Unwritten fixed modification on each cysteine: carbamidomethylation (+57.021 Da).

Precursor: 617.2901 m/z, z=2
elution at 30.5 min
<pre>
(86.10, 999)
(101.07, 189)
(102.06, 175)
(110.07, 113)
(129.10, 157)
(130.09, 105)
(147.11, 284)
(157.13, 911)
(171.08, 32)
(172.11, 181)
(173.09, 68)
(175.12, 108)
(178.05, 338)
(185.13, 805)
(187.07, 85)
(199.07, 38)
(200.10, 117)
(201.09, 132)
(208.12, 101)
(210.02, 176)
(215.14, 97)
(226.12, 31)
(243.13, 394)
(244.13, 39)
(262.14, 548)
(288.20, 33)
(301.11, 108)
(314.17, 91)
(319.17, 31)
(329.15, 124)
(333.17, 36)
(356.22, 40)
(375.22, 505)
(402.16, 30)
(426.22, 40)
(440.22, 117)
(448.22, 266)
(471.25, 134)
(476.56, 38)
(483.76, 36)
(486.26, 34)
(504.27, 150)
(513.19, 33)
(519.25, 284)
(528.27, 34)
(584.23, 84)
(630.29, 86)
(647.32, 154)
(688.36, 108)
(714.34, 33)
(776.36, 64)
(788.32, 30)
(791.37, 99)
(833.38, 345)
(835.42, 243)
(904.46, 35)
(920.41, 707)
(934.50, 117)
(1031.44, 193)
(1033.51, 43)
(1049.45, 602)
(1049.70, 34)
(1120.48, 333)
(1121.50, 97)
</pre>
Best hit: LAESGEQAWDK
How sure: confident, 99%
Formula: C53H80N14O20; Calculated mass: 1232.5673 Da; Precursor error: -1.4 ppm; Matched intensity: 69%; Species: Amycolatopsis mediterranei; Residues the ladder does not order: none
Ion assignments:
m/z 86.10: Imm-L/I
m/z 101.07: Imm-Q
m/z 102.06: Imm-E
m/z 129.10: y1-H2O
m/z 130.09: y1-NH3
m/z 147.11: y1
m/z 157.13: a2
m/z 172.11: int. QA-CO
m/z 173.09: int. AE-CO
m/z 185.13: b2
m/z 187.07: int. GE
m/z 200.10: int. QA
m/z 201.09: int. AE
m/z 244.13: y2-H2O
m/z 262.14: y2
m/z 314.17: b3
m/z 329.15: int. EQA
m/z 402.16: int. SGEQ
m/z 440.22: b5-H2O
m/z 448.22: y3
m/z 519.25: y4
m/z 630.29: y5-NH3
m/z 647.32: y5
m/z 776.36: y6
m/z 833.38: y7
m/z 920.41: y8
m/z 1031.44: y9-H2O
m/z 1049.45: y9
m/z 1120.48: y10

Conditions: Species of origin: Amycolatopsis mediterranei S699. Recorded for this sample: material: cells. For digestion, trypsin was used. MS instrument: Q Exactive.